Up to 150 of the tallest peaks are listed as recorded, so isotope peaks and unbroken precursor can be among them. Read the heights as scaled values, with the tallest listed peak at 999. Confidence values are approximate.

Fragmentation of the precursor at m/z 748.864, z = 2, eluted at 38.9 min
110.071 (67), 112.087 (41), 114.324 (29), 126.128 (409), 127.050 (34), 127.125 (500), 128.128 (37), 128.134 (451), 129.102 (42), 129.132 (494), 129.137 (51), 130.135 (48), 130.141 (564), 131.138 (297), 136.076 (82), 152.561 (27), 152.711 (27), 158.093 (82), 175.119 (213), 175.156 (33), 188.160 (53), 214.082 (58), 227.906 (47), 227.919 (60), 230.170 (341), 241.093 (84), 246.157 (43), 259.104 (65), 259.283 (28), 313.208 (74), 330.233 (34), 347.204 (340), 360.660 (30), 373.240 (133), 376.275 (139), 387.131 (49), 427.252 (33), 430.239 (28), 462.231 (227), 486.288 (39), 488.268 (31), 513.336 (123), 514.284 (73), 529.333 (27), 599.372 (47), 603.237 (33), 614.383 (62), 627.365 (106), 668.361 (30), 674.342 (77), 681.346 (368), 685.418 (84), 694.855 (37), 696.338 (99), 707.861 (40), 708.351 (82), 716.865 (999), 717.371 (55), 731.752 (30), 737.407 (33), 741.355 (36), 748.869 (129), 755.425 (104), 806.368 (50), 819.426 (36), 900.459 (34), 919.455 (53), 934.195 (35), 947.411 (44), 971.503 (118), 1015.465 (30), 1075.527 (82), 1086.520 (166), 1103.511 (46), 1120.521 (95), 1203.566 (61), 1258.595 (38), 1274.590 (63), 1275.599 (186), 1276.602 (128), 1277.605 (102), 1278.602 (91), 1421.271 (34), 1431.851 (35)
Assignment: [TMT6plex]-M[Oxidation]NSLQTDDTAR
Match confidence: secure
Calculated monoisotopic mass: 1495.7140 Da; Bond coverage: 8 of 10; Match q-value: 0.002; Measured neutral mass: 1495.713 Da
Ions assigned: 112.087 -> immonium R-NH3, 126.128 -> reporter ion, 127.125 -> reporter ion, 128.128 -> reporter ion, 128.134 -> reporter ion, 129.132 -> reporter ion, 129.137 -> reporter ion, 130.135 -> reporter ion, 130.141 -> reporter ion, 131.138 -> reporter ion, 158.093 -> y1-NH3+, 175.119 -> y1+, 230.170 -> intact tag, 246.157 -> y2+, 347.204 -> y3+, 427.252 -> b2-CH4SO+, 462.231 -> y4+, 514.284 -> b3-CH4SO+, 627.365 -> b4-CH4SO+, 674.342 -> b4-NH3+, 716.865 -> precursor-CH4SO++, 717.371 -> precursor-CH4SO++ iso1, 748.869 -> precursor++, 755.425 -> b5-CH4SO+, 806.368 -> y7+, 819.426 -> b5+, 919.455 -> y8+, 971.503 -> b7-CH4SO+, 1103.511 -> y10-NH3+, 1120.521 -> y10+

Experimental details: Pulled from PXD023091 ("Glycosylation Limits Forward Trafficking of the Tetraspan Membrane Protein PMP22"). Species sampled: Homo sapiens. The study asks how N-glycosylation and ER quality control factors limit plasma membrane trafficking of PMP22 and its Charcot-Marie-Tooth disease variants. Myc-tagged wild type, glycosylation-deficient N41Q and unstable L16P PMP22 were expressed in HEK293 cells and co-immunoprecipitated with anti-myc beads; interacting proteins were quantified by TMT 6-plex against mock (untagged) controls. The sample: strain: HEK293; material: cell lysate; treatment: anti-myc co-immunoprecipitation (PMP22 bait); extract: anti-myc immunoprecipitate; method: TMT 6-plex, MudPIT LC-MS/MS. Cleaved with trypsin. The spectra were recorded with HCD fragmentation.